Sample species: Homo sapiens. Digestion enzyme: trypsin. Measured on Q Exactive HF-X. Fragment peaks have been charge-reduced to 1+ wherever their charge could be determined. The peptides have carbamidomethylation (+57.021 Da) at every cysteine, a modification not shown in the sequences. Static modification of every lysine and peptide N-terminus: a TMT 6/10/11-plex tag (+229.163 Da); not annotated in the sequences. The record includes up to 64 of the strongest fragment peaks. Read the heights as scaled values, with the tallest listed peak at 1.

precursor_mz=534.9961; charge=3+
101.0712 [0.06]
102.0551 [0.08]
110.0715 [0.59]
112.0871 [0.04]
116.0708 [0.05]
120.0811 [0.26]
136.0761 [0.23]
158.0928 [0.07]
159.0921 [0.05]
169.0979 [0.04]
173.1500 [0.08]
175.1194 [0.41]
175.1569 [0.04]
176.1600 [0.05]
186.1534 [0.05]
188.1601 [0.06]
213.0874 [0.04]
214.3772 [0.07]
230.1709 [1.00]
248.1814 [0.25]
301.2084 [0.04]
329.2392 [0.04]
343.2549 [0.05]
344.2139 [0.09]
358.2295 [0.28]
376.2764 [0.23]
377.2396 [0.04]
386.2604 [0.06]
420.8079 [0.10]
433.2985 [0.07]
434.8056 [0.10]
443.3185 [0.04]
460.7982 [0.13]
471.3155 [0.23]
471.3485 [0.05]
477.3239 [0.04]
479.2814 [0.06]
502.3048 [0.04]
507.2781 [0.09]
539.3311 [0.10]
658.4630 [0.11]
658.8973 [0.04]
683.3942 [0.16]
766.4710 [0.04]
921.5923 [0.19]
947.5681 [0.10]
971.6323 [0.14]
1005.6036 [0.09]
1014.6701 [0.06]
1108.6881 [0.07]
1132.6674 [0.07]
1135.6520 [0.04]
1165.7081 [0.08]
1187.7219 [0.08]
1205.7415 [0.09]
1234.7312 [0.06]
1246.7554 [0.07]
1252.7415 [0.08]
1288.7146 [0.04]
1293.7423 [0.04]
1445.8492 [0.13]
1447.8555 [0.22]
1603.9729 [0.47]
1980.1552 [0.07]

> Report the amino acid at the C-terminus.
Arginine (R)

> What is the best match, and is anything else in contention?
{"QLPDFKQIR": "firm, 98%"}

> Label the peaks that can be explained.
Imm-Q (101.0712) | Imm-R-NH3 (112.0871) | Imm-F (120.0811) | y1-NH3 (158.0928) | y1 (175.1194) | cleaved tag (230.1709) | b1 (358.2295) | a2 (443.3185) | y5++ (460.7982) | b2 (471.3155) | b4 (683.3942) | y7 (1132.6674) | b6 (1187.7219)

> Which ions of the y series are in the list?
y1, y5 and y7.

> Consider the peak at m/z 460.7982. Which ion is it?
The ion y5++ accounts for m/z 460.7982: the last 5 residues (FKQIR), charge 2+.

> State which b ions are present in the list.
b1, b2, b4 and b6.

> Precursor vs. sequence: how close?
From the calculated m/z, 534.9959, an error of +0.4 ppm follows.